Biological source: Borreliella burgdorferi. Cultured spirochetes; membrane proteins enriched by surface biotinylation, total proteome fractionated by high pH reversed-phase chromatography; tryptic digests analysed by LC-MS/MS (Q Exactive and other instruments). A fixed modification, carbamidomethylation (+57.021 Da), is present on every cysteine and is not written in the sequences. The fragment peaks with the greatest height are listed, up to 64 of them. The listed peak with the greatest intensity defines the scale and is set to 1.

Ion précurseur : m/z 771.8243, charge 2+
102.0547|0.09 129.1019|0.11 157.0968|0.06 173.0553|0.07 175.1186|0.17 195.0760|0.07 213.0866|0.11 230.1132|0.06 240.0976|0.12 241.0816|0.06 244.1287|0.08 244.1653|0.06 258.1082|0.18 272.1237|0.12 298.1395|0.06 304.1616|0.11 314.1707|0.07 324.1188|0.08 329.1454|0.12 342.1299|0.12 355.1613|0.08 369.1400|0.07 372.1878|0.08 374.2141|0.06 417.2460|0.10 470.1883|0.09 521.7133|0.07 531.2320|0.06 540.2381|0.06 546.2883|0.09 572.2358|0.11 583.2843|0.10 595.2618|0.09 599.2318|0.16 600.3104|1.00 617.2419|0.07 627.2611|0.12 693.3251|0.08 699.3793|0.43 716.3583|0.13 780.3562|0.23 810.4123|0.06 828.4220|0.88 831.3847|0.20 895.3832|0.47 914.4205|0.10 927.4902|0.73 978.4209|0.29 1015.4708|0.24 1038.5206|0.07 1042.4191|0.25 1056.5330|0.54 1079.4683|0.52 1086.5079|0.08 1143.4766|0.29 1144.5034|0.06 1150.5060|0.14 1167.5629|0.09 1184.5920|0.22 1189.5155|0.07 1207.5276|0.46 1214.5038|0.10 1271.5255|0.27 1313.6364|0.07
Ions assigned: y1 175.1186, y2 304.1616, y3 417.2460, y4 546.2883, y5 693.3251, y6 780.3562, y7 895.3832, y8 1042.4191, y8^2 521.7133, y9 1143.4766, y9^2 572.2358, y10 1214.5038, y11 1271.5255, b2 173.0553, b3 272.1237, b4 329.1454, y6-64 716.3583, y7-64 831.3847, y8-64 978.4209, y9-64 1079.4683, y9-64^2 540.2381, y10-64 1150.5060, y11-64 1207.5276, y11-18^2 627.2611, a3 244.1287, internal-GAT 230.1132, Imm-E 102.0547
Shortlist: {"DGVGATM(+15.99)DSM(+15.99)ELER": 0.99}
Modified residues: oxidation on M7 and oxidation on M10 | Molecular formula: C59H99N17O27S2 | Calculated mass: 1541.6338 Da | Explained intensity: 42% | Backbone bonds with an ion: 12 of 13 | Precursor neutral mass: 1541.634 Da